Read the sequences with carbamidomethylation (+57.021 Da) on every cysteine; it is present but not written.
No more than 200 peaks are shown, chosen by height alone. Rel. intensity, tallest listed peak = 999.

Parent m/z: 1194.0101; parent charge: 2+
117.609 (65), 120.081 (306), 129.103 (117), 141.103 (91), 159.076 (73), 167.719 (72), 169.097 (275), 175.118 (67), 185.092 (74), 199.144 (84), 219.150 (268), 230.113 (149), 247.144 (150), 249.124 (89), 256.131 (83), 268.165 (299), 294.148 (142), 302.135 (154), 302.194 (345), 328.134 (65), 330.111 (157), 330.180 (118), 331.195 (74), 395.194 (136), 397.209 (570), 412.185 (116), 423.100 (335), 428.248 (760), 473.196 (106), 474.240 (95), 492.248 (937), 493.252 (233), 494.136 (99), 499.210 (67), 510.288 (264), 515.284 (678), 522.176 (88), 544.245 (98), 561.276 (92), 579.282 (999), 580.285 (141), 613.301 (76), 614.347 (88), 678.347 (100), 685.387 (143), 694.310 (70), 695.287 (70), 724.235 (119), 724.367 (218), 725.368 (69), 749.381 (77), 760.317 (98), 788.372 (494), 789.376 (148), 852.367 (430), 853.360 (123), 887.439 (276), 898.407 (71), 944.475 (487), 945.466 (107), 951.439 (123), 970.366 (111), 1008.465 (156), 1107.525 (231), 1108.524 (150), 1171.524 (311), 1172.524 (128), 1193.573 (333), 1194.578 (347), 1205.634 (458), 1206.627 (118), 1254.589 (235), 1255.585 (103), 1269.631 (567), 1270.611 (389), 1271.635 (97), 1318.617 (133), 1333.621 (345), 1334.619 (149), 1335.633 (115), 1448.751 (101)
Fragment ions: 120.081 [F immonium], 129.103 [y1-H2O], 219.150 [a2], 247.144 [b2], 294.148 [y2], 302.135 [int(TEA)], 330.180 [b3-H2O], 331.195 [y3-CH4SO], 395.194 [y3], 423.100 [int(M(+15.99)CD)], 428.248 [y4-CH4SO], 474.240 [y4-H2O], 492.248 [y4], 493.252 [y4 iso1], 494.136 [int(AM(+15.99)CD)], 515.284 [y5-CH4SO], 561.276 [y5-H2O], 579.282 [y5], 580.285 [y5 iso1], 614.347 [y6-CH4SO], 678.347 [y6], 685.387 [y7-CH4SO], 749.381 [y7], 887.439 [y9-CH4SO], 951.439 [y9], 970.366 [b8], 1008.465 [y10], 1107.525 [y11-CH4SO], 1108.524 [y11-CH4SO iso1], 1171.524 [y11], 1172.524 [y11 iso1], 1318.617 [y12]
Rank 1: VFTEAM(+15.99)CDVFYGSDAVSPTM(+15.99)K 0.99
Modifications: oxidation on M6 and oxidation on M20
Matched intensity: 46%
Bonds covered: 12 of 20
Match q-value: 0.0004
Organism: Phaeodactylum tricornutum
Residues the ladder does not order: V1-F2, T3-D8, S13-D14, M20-K21

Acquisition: Organism(s): Phaeodactylum tricornutum. Experimental condition: strain: Pt1 CCMP2561; material: cells; time: 7 days. Enzyme used for proteolysis: trypsin. The measurements used Q Exactive HF as the mass spectrometer and HCD for fragmentation.